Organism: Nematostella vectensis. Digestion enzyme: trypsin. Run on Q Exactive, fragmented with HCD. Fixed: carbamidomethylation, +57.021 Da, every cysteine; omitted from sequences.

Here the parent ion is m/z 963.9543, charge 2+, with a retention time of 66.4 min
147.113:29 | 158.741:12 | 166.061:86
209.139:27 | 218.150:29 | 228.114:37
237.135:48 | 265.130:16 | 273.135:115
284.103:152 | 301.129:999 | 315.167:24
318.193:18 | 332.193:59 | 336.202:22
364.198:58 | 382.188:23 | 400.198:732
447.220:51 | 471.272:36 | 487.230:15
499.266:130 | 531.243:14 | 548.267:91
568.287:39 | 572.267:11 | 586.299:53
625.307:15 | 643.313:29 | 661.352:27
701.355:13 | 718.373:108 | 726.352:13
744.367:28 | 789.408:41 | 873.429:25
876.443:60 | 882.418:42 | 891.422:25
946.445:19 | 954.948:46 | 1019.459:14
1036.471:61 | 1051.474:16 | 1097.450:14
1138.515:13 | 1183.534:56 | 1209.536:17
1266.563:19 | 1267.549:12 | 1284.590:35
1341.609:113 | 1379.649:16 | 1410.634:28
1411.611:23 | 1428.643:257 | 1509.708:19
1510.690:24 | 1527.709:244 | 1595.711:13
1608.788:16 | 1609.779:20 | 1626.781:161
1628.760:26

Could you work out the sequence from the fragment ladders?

The precursor, m/z 963.9543 with charge state 2+, has neutral mass 1925.894 Da.

Reading from the C-terminal end, the y series starts at water plus a proton (19.018):
y1 147.113: +128.095 = K
y2 218.150: +71.037 = A
y3 332.193: +114.043 = N
y4 447.220: +115.027 = D
y5 548.267: +101.047 = T
y6 661.352: +113.085 = L/I
y7 718.373: +57.021 = G
y8 789.408: +71.035 = A
y9 876.443: +87.035 = S
y10 1036.471: +160.028 = C(+57.02)
y11 1183.534: +147.063 = F
y12 1284.590: +101.056 = T
y13 1341.609: +57.019 = G
y14 1428.643: +87.034 = S
y15 1527.709: +99.066 = V
y16 1626.781: +99.072 = V
Beyond the last y ion, up to the whole peptide (MH+): 300.12 = a gap that may be H + Y, or N + W (this step gives no order)

The b ladder begins at 1.007 (a proton) and is read from the N-terminus:
b2 301.129: +300.122 = a gap that may be H + Y, or N + W (this step gives no order)
b3 400.198: +99.069 = V
b4 499.266: +99.068 = V
b5 586.299: +87.033 = S
b6 643.313: +57.014 = G
b7 744.367: +101.054 = T
b9 1051.474: +307.107 = a gap that may be C(+57.02) + F (this step gives no order)
b11 1209.536: +158.062 = a gap that may be A + S, or G + T (this step gives no order)
b12 1266.563: +57.027 = G
b13 1379.649: +113.086 = L/I
b15 1595.711: +216.062 = a gap that may be D + T, or E + S (this step gives no order)
MH+ less water exceeds the last b ion by 313.18, corresponding to a stretch of undetermined residues

So far the sequence reads (300.122 Da)VVSGTFCSAGLTDNAK, with masses in place of the unread parts. Any L could be I.

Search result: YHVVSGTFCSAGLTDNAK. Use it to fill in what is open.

YH accounts for the 300.122 gap (calc. 300.122).
Peptide mass: 1925.894 Da (calculated).

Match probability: 0.99
Identified fragments:
m/z 147.113: y(1)
m/z 209.139: HV-CO internal
m/z 218.150: y(2)
m/z 237.135: HV internal
m/z 273.135: a(2)
m/z 301.129: b(2)
m/z 315.167: y(3)-NH3
m/z 332.193: y(3)
m/z 336.202: HVV internal
m/z 382.188: b(3)-H2O
m/z 400.198: b(3)
m/z 447.220: y(4)
m/z 471.272: a(4)
m/z 499.266: b(4)
m/z 531.243: y(5)-NH3
m/z 548.267: y(5)
m/z 568.287: b(5)-H2O
m/z 586.299: b(5)
m/z 625.307: b(6)-H2O
m/z 643.313: b(6)
m/z 661.352: y(6)
m/z 718.373: y(7)
m/z 726.352: b(7)-H2O
m/z 744.367: b(7)
m/z 789.408: y(8)
m/z 873.429: b(8)-H2O
m/z 876.443: y(9)
m/z 882.418: y(17)++
m/z 954.948: p-H2O++
m/z 1036.471: y(10)
m/z 1051.474: b(9)
m/z 1183.534: y(11)
m/z 1209.536: b(11)
m/z 1266.563: b(12)
m/z 1284.590: y(12)
m/z 1341.609: y(13)
m/z 1379.649: b(13)
m/z 1410.634: y(14)-H2O
m/z 1411.611: y(14)-NH3
m/z 1428.643: y(14)
m/z 1509.708: y(15)-H2O
m/z 1510.690: y(15)-NH3
m/z 1527.709: y(15)
m/z 1595.711: b(15)
m/z 1626.781: y(16)